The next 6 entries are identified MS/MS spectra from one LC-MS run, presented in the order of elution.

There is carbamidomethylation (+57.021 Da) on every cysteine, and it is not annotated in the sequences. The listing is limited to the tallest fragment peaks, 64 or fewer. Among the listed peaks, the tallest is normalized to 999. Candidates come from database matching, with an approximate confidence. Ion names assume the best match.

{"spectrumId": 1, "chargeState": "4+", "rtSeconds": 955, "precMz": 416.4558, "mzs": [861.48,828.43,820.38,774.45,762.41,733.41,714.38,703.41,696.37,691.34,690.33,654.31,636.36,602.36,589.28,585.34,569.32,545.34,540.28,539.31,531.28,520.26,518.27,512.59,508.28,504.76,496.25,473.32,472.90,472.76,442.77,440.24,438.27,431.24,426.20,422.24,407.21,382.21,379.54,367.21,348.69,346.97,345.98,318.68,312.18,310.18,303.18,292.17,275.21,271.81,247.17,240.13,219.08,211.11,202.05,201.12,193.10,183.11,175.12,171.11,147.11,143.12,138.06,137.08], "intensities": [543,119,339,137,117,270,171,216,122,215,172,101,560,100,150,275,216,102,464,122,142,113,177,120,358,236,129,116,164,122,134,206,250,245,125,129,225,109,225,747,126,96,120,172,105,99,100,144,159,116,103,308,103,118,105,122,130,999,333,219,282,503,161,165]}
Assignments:
y(1) +K 147.11
y(2) +K 275.21
y(3) +Y 438.27
y(4) +F 585.34
y(5) +E 714.38
y(6) +N 828.43
y(7)++ +Y 496.25
y(9)++ +GE 589.28
y(5)-H2O 696.37
y(5)-H2O++ 348.69
b(2)-H2O 211.11
b(6)-H2O 654.31
a(2) 201.12
Top candidate: EVEKGEYNEFYKK
Conf.: 0.99
Precursor error: +0.2 ppm; Bond coverage: 8 of 12

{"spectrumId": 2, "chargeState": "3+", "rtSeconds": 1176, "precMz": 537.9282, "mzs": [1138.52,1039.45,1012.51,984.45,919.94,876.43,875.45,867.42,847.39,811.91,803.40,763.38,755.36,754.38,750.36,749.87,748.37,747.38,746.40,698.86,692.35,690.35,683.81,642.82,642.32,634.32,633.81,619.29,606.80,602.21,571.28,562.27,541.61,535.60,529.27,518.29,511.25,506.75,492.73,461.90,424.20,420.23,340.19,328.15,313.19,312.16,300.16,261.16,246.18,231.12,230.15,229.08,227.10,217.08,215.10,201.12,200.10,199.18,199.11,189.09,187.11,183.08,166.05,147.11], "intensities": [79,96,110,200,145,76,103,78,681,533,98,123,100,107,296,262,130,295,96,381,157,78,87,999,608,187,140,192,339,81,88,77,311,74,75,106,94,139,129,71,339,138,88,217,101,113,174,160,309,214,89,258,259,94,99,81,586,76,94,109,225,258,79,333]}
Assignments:
y(1) +K 147.11
y(2) +V 246.18
y(5) +EDE 619.29
y(7) +PM 847.39
y(7)++ 424.20
y(8) +H 984.45
y(8)++ 492.73
y(11)++ +ATK 642.82
y(12)++ +V 692.35
y(12)+++ 461.90
y(13)++ +D 749.87
b(2) +(ac)-AD 229.08
b(3) +V 328.15
b(12)++ 683.81
y(11)-H2O++ 633.81
b(7)-H2O 747.38
a(3) 300.16
internal PMEDE 602.21
Top candidate: (ac)-ADVATKHPMEDEVK
Conf.: 0.99
Precursor error: +1.1 ppm; Bond coverage: 8 of 13
Further peaks fit a co-eluting peptide: AQISEPELAAEHEEVKENK, 4+, precursor 538.52. Ions: b(2) 200.10, y(2) 261.16, b(3) 313.19, y(4) 518.29, b(5) 529.27, b(7) 755.36, y(7) 875.45, y(8) 1012.51

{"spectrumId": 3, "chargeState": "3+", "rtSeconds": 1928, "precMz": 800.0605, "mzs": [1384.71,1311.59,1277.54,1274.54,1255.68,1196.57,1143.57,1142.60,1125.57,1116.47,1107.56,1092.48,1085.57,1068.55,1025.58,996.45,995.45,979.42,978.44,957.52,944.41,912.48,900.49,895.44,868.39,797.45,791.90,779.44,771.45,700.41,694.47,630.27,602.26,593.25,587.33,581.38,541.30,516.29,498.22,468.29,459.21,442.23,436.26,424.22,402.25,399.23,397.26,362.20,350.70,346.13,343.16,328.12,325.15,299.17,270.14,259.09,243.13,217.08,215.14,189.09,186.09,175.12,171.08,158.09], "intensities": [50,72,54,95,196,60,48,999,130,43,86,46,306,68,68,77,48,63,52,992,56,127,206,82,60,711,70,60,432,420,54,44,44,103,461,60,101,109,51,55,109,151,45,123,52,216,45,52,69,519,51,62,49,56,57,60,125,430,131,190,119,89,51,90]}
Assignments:
y(3) +NTK 362.20
y(7) 700.41
y(7)++ 350.70
y(8) +P 797.45
y(8)++ 399.23
y(9) +D 912.48
y(10) +L 1025.58
b(2) +LE 243.13
b(5) +EEE 630.27
b(10) 1116.47
b(11)++ +S 602.26
b(12) +A 1274.54
y(8)-H2O 779.44
b(11)-H2O++ 593.25
a(2) 215.14
internal PPAAV 436.26
Top candidate: LEEEEKDDGASAVLDPPAAVNTK
Conf.: 0.90
Precursor error: +2.1 ppm; Bond coverage: 10 of 22

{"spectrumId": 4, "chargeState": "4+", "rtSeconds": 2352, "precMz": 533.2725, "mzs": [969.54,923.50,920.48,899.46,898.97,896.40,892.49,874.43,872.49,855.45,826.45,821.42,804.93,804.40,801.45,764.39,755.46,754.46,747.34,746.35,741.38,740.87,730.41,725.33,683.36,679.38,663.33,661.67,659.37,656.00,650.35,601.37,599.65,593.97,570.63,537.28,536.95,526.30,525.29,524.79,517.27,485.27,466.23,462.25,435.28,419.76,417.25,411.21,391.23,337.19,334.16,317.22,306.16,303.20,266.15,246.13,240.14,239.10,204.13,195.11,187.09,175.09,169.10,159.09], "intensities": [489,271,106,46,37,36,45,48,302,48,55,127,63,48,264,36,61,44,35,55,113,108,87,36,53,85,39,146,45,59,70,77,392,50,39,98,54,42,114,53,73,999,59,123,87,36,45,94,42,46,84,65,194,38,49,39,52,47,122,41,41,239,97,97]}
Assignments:
y(2) +GK 204.13
y(3) +I 317.22
y(6) +SFQ 679.38
y(7) +F 826.45
y(8) +P 923.50
y(8)++ 462.25
y(9)++ +K 526.30
y(12)++ +EGQ 683.36
y(13)++ +D 740.87
y(14)++ +K 804.93
y(14)+++ 536.95
y(15)++ +T 855.45
y(15)+++ 570.63
y(16)++ +S 898.97
y(16)+++ 599.65
y(17)+++ +W 661.67
b(2) +FW 334.16
b(6)-H2O 747.34
a(2) 306.16
immonium W 159.09
y(13)++ M+1 741.38
Top candidate: FWSTKDEGQKPFSFQIGK
Conf.: 0.99
Precursor error: +1.3 ppm; Bond coverage: 12 of 17

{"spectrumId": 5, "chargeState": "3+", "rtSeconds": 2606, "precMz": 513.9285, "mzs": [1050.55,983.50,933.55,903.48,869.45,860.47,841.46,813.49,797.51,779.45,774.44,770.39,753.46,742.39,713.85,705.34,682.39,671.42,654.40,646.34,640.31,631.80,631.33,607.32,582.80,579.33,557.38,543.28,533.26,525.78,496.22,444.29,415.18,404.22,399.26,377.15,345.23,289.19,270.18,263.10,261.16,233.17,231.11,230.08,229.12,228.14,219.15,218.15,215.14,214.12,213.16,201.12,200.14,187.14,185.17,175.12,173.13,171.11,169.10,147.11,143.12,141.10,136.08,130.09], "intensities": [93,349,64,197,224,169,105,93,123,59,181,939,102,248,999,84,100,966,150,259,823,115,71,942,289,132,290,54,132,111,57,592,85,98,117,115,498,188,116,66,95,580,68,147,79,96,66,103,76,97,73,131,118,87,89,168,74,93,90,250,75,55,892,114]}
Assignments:
y(1) +K 147.11
y(2) +A 218.15
y(3) +A 289.19
y(4) +D 404.22
y(5) +E 533.26
y(6) +L 646.34
y(7) +K 774.44
y(8) +E 903.48
y(9) +F 1050.55
y(9)++ 525.78
y(10)++ +N 582.80
y(11)++ +D 640.31
y(12)++ +F 713.85
b(2) +LF 261.16
y(1)-NH3 130.09
y(2)-H2O 200.14
y(2)-NH3 201.12
y(11)-NH3++ 631.80
y(12)-NH3++ 705.34
a(2) 233.17
internal FDN 377.15
Top candidate: LFDNFEKLEDAAK
Conf.: 0.99
Precursor error: +1.3 ppm; Bond coverage: 12 of 12

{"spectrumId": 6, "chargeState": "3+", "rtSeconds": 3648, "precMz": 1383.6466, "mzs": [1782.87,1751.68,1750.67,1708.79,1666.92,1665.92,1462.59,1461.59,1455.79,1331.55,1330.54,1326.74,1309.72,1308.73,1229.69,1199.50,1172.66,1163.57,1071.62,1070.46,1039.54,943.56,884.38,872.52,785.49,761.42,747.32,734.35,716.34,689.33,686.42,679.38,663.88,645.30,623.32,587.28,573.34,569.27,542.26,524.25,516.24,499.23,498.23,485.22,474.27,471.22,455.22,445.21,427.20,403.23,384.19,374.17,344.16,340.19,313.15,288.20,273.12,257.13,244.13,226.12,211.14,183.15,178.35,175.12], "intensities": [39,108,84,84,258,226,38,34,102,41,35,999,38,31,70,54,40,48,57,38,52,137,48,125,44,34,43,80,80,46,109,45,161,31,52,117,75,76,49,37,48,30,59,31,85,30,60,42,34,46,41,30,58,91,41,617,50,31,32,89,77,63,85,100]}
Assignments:
y(1) +R 175.12
y(2) +I 288.20
y(3) +D 403.23
y(4) +A 474.27
y(5) +V 573.34
y(6) +L 686.42
y(7) +V 785.49
y(8) +S 872.52
y(9) +A 943.56
y(10) +Q 1071.62
y(11) +T 1172.66
y(12) +G 1229.69
y(13) +P 1326.74
y(13)++ 663.88
y(14) +E 1455.79
y(16) +PL 1665.92
b(3) +AAT 244.13
b(6) +SGQ 516.24
b(7) +A 587.28
b(8) +F 734.35
y(13)-H2O 1308.73
y(13)-NH3 1309.72
b(3)-H2O 226.12
b(4)-H2O 313.15
b(6)-H2O 498.23
b(7)-H2O 569.27
b(8)-H2O 716.34
internal PL-CO 183.15
internal PL 211.14
internal GQA 257.13
internal SGQ 273.12
internal PLE 340.19
internal SGQA 344.16
internal TSGQ 374.17
internal PGTQ 384.19
internal PQCV 485.22
internal PGTQAS 542.26
internal PQCVFD 747.32
y(16) M+1 1666.92
Top candidate: AATSGQAFPQCVFDHWEMMSSDPLEPGTQASVLVADIR
Conf.: 0.99
Precursor error: +2.5 ppm; Bond coverage: 19 of 37

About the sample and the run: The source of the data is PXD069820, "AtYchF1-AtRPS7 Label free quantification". The sample was prepared from Arabidopsis thaliana. Sample conditions: material: whole seedlings; time: 11 days old. enzyme=trypsin. Peptides were fragmented with HCD and the spectra were recorded on Orbitrap Fusion Lumos.